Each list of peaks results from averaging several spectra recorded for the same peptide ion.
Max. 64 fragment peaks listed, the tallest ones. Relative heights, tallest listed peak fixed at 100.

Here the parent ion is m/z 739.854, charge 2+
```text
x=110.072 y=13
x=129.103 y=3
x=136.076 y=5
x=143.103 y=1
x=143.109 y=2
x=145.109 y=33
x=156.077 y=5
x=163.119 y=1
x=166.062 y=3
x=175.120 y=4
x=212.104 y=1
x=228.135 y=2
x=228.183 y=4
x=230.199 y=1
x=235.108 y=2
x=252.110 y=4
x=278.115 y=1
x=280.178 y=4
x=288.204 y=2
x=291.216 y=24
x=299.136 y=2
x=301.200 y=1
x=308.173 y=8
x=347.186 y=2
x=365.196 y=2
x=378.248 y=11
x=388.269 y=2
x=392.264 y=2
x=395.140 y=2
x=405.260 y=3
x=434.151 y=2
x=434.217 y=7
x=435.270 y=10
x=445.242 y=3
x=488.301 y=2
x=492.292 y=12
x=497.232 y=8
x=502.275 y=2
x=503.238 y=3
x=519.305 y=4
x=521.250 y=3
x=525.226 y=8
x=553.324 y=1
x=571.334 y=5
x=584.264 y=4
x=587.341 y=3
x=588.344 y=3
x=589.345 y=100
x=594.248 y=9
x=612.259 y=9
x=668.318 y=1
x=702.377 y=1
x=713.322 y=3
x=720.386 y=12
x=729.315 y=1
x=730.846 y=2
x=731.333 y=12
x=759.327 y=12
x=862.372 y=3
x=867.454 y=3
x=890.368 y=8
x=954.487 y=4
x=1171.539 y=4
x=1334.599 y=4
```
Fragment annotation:
mz,ion
291.216,y1+
378.248,y2+
435.270,y3+
492.292,y4+
589.345,y5+
720.386,y6+
867.454,y7+
954.487,y8+
1171.539,y10+
308.173,b1+
365.196,b2+
525.226,b3+
612.259,b4+
759.327,b5+
890.368,b6+
571.334,y5-H2O+
702.377,y6-H2O+
347.186,b2-H2O+
594.248,b4-H2O+
280.178,a1+
497.232,a3+
584.264,a4+
731.333,a5+
862.372,a6+
730.846,p-H2O++
212.104,internal PGG
235.108,internal SF
299.136,internal PGGS
395.140,internal C[+57.0215]SF
136.076,Y immonium
145.109,intact tag
Matches: {"[+144.1021]-YGC[+57.0215]SFMPGGSK[+144.1021]": "99%"}
Formula: C59[13C]6H99N15[15N]2O18S2 | Monoisotopic mass: 1477.6937 Da | Matched intensity: 77% | Backbone bonds with an ion: 10 of 10 | Residues the ladder does not order: none

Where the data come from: The origin of the sample is Plasmodium falciparum. Fragmentation by HCD.